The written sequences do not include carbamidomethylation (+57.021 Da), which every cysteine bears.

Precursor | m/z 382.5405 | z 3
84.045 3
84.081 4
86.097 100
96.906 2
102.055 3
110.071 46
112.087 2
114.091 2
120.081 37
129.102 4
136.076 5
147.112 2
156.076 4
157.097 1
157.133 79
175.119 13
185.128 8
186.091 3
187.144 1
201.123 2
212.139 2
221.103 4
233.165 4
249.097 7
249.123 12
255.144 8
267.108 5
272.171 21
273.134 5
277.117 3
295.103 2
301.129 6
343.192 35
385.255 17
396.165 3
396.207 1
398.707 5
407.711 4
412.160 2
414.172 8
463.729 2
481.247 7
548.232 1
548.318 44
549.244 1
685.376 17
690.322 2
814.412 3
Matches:
- AIFEHYLPR, probability 99%
Chemical formula: C55H80N14O13
Precursor mass error: -2.8 ppm
Intensity explained: 90%
Backbone bonds with an ion: 7 of 8
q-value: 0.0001
Neutral mass: 1144.600 Da
Residues the ladder does not order: A1-I2
Fragment assignments: 84.05 imm E-H2O, 86.10 imm L/I, 102.06 imm E, 110.07 imm H, 112.09 imm R-NH3, 120.08 imm F, 136.08 imm Y, 157.13 a2, 175.12 y1, 185.13 b2, 249.10 int EH-H2O, 249.12 int FE-CO, 255.14 y2-NH3, 267.11 int EH, 272.17 y2, 273.13 int HY-CO, 277.12 int FE, 301.13 int HY, 343.19 y5^2, 385.26 y3, 398.71 y6-H2O^2, 407.71 y6^2, 481.25 y7^2, 548.32 y4, 685.38 y5, 814.41 y6

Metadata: The sample was digested using trypsin. MS/MS on Q Exactive, fragmentation by HCD.